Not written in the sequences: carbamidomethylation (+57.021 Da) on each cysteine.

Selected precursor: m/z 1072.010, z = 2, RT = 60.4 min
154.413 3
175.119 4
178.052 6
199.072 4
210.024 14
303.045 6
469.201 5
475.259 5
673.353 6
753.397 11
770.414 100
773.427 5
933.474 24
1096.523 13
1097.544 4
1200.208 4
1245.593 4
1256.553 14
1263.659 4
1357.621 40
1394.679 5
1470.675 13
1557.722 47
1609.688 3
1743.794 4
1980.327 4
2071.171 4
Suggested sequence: VEGNSVSITCYYPPTSVNR, 99%
Mods: only the fixed ones | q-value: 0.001 | Neutral mass: 2142.005 Da | Specificity: one end was not made by the enzyme
Annotated peaks: 175.12 [y1], 469.20 [b5-H2O], 475.26 [y4], 673.35 [y6], 753.40 [y7-NH3], 770.41 [y7], 933.47 [y8], 1096.52 [y9], 1256.55 [y10], 1357.62 [y11], 1470.68 [b13], 1557.72 [y13], 1743.79 [y15]

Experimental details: Recorded for this sample: organism: human gut metagenome; material: feces; clinical group: healthy; extract: protein fraction from sequential DNA/RNA/protein extraction, in-gel tryptic digest. Protease for the digest: trypsin. Instrument = Q Exactive HF.